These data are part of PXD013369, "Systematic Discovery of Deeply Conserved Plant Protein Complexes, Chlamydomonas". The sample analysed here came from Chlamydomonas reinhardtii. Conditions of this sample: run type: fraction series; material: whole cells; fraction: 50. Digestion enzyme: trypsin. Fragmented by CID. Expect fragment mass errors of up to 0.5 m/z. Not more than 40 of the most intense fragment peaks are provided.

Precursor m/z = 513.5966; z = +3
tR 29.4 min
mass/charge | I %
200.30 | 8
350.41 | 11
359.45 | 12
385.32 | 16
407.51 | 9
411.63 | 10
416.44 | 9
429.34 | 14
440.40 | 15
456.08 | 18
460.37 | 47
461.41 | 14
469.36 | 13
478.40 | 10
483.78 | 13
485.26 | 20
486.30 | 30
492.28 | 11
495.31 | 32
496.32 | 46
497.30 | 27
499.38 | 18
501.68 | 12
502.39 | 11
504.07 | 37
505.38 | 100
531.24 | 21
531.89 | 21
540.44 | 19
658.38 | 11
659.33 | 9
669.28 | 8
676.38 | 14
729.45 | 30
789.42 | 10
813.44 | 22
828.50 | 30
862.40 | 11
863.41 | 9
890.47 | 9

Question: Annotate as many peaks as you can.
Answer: y4 (460.37), y7²⁺ (359.45), b4 (499.38), b6²⁺ (411.63), b7²⁺ (440.40), b8²⁺ (483.78), b9²⁺ (540.44), y3-H2O (385.32), y4 M+1 (461.41)

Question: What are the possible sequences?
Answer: RTQIC[Carbamidomethyl]YGSIGEVR
Match confidence: 99%